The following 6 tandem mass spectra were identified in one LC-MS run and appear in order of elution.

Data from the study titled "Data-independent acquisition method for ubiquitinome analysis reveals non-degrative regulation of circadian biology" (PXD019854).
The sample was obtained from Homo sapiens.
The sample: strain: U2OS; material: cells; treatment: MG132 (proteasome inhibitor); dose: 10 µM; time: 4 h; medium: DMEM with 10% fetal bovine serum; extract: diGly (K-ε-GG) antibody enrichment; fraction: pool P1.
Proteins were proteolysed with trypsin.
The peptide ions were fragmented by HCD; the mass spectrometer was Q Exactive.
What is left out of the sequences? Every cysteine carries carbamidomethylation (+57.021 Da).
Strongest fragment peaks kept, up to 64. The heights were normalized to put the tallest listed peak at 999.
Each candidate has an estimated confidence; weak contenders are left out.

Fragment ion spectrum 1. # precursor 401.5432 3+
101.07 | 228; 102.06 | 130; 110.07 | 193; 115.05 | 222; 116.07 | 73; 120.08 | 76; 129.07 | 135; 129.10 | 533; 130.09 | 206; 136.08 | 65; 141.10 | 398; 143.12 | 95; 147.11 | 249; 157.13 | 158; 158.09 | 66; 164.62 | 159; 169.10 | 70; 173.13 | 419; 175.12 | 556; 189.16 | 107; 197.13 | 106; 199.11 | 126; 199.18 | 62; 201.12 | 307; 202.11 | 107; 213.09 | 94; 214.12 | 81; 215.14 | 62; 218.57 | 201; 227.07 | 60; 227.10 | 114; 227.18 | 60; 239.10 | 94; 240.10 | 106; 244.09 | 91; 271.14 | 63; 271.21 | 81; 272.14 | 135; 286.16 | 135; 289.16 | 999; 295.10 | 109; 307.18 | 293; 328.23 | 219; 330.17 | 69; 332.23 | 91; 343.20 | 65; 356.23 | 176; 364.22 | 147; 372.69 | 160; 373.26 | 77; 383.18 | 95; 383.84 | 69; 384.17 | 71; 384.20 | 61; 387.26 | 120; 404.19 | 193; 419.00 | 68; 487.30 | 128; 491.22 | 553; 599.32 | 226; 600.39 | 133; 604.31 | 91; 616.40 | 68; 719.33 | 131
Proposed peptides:
  K[GG]IQDLSDNR - near certain, 99%
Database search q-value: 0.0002
Stretches of unproven order: K1-I2
Identified fragments: y2 289.16, y1 175.12, y4 491.22, imm. Q 101.07, b4 599.32, a2 328.23, y3 404.19, b2 356.23, y2-NH3 272.14, y6 719.33, y5 604.31, y1-NH3 158.09

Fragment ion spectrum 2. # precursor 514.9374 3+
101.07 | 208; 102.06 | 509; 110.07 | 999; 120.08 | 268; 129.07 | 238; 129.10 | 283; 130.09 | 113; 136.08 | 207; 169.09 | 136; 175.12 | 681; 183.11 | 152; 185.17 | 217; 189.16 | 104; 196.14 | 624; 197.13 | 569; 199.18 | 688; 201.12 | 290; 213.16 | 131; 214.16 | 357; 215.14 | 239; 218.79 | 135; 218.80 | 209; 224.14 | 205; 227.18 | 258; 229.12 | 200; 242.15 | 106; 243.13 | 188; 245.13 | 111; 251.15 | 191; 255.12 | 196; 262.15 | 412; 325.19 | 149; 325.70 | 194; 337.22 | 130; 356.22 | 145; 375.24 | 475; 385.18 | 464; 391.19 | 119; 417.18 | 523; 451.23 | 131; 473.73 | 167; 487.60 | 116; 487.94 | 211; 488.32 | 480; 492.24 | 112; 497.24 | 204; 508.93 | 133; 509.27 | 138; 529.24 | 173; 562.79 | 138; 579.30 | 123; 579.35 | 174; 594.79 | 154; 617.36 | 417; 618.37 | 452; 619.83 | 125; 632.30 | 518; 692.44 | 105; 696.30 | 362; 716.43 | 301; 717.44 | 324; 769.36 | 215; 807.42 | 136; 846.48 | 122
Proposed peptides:
  QILIELHGM[Oxidation]TSER - near certain, 98%
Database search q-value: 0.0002
Stretches of unproven order: Q1-I2, I4-E5, G8-M9, S11-E12
Identified fragments: imm. H 110.07, y1 175.12, y7(2+) 417.18, y6-CH4SO 632.30, imm. E 102.06, y7-CH4SO(2+) 385.18, y6 696.30, a2 214.16, y7-CH4SO 769.36, a1 101.07, b2-H2O 224.14, b5-H2O 579.35, y9-H2O(2+) 529.24, y8(2+) 473.73, y10(2+) 594.79, internal-LIE 356.22, y10-CH4SO(2+) 562.79, parent-H2O(3+) 13C 509.27, parent-H2O(3+) 508.93, b3-H2O 337.22, y3 391.19, y4 492.24, b2 242.15, b6-H2O 692.44

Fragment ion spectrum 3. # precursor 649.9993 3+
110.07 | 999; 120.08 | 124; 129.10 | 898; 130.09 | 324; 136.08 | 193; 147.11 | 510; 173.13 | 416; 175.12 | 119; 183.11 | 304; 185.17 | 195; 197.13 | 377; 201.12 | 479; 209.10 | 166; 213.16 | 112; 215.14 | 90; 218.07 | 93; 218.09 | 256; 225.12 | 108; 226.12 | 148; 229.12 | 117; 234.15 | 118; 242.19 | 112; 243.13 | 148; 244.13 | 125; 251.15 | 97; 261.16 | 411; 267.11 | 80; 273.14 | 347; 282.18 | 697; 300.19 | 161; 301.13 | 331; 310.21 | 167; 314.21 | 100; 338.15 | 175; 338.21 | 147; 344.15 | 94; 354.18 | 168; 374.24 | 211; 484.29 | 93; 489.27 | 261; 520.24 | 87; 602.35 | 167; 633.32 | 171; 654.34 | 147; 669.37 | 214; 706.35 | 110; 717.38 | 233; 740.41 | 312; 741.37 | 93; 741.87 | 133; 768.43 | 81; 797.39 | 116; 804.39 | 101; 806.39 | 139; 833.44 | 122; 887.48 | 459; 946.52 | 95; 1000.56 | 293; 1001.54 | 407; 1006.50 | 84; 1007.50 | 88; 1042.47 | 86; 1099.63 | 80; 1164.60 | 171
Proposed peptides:
  [Gln->pyro-Glu]-QLIEAHEQGK[GG]DIDLNK - near certain, 99%
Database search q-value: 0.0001
Stretches of unproven order: Q1-L2, A5-E7, Q8-K10
Identified fragments: imm. H 110.07, y1-H2O 129.10, y1 147.11, y2 261.16, a2 197.13, y1-NH3 130.09, y4 489.27, y6 717.38, y3 374.24, internal-EAH 338.15, a3 310.21, y5 602.35, b3 338.21, y12(2+) 13C 741.87, y2-NH3 244.13, y13-NH3(2+) 797.39, b2 225.12, b7 804.39, internal-DID 344.15, y12(2+) 741.37

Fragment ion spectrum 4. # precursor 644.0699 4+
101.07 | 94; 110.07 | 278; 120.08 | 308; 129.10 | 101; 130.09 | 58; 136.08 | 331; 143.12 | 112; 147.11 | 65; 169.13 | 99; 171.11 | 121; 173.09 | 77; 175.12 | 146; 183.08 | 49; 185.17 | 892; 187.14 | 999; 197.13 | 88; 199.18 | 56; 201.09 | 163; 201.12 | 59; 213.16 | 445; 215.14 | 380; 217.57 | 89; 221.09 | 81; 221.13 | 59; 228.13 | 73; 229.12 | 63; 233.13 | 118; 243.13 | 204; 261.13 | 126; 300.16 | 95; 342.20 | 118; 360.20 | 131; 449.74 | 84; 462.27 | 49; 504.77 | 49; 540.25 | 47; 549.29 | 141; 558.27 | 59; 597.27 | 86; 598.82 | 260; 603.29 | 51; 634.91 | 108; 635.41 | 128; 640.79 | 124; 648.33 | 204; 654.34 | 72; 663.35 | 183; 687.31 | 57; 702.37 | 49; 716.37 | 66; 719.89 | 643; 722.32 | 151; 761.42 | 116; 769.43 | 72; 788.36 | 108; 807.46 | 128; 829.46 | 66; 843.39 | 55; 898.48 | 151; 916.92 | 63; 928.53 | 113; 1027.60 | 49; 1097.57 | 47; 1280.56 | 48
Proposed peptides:
  TLEAVLNFK[GG]YSGGPGHTEGYYR - near certain, 99%
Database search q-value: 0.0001
Stretches of unproven order: T1-L2, E3-N7, P14-H16, G19-Y21
Identified fragments: a2 187.14, b2 215.14, imm. Y 136.08, imm. F 120.08, imm. H 110.07, y13(2+) 722.32, y1 175.12, y12(2+) 640.79, y6 788.36, internal-EAV 300.16, b2-H2O 197.13, y11(2+) 597.27, y15(2+) 916.92, y4 558.27, y5 687.31, y14(2+) 843.39, y12 1280.56, y9(2+) 540.25

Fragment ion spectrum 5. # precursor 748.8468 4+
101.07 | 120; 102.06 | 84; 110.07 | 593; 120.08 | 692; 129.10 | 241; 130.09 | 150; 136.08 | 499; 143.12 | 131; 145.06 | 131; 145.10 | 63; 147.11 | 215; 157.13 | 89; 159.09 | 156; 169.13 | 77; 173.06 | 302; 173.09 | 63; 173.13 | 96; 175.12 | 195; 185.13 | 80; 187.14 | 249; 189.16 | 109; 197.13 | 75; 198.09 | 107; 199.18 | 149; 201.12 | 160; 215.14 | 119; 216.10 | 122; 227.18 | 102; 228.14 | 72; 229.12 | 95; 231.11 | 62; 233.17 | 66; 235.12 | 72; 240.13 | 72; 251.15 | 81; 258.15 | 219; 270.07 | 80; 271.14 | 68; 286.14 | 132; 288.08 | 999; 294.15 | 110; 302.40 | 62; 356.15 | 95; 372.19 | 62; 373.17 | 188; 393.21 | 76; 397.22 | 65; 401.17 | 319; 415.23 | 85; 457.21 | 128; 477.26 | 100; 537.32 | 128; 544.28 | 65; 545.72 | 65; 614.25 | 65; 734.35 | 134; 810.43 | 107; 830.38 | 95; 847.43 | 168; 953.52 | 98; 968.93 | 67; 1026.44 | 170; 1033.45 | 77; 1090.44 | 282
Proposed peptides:
  DGDLIATK[GG]EEFTAFLHPEEYDYM[Oxidation]K - very likely, 90%
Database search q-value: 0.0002
Stretches of unproven order: D1-G2, I5-F11, T12-L15, P17-D21
Identified fragments: b3 288.08, imm. F 120.08, imm. H 110.07, imm. Y 136.08, b4 401.17, b2 173.06, y8 1090.44, y1-H2O 129.10, y1 147.11, a4 373.17, y8-CH4SO 1026.44, internal-DL-CO 201.12, y1-NH3 130.09, internal-LI-CO 199.18, internal-GDL 286.14, a2 145.06, y3 457.21, y2 294.15, internal-LI 227.18, internal-DL 229.12, y13(2+) 830.38, internal-PEE 356.15, internal-IA-CO 157.13, internal-ATK[GG] 415.23, imm. E 102.06, internal-LH 251.15, internal-IA 185.13, b3-H2O 270.07, y3-CH4SO 393.21, internal-HP 235.12, internal-ATK[GG]-H2O 397.22, y8(2+) 545.72, internal-ATK[GG]E 544.28, y9(2+) 614.25, internal-AT-CO 145.10, internal-AT 173.09, internal-K[GG]E 372.19

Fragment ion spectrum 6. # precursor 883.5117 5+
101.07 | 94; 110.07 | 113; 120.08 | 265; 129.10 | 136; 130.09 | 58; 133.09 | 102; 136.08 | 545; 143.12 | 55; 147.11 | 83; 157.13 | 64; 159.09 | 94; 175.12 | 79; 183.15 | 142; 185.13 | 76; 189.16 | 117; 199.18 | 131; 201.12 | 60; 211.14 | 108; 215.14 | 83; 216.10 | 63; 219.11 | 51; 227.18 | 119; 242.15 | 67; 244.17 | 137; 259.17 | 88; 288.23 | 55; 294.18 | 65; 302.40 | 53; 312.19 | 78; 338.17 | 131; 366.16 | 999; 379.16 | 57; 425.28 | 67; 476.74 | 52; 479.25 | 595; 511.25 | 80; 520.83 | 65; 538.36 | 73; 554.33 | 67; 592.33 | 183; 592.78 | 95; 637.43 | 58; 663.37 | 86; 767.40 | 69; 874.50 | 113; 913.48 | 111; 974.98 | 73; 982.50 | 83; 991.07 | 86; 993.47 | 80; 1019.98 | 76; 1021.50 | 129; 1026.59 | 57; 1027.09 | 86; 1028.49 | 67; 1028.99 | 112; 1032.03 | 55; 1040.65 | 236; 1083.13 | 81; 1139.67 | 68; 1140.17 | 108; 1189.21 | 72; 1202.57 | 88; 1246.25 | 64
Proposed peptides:
  LPEQDIAQGSYIALPLTLLVLLAGYNHDKLIPLLLQLTSR - very likely, 90%
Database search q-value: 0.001
Stretches of unproven order: L1-P2, E3-A7, Q8-Y11, I12-L19, G24-I31, P32-S39
Identified fragments: imm. Y 136.08, y9 1040.65, a2 183.15, b10-H2O 1021.50, imm. H 110.07, b2 211.14, y20(2+) 13C 1140.17, imm. Q 101.07, b11 1202.57, y18(2+) 13C 1027.09, y17(2+) 991.07, y19(2+) 1083.13, y1 175.12, a3 312.19, internal-PLTLL 538.36, y21(2+) 1189.21, b7 767.40, y20(2+) 1139.67, internal-LAG 242.15, y9(2+) 520.83, internal-PLTLLV 637.43, y18(2+) 1026.59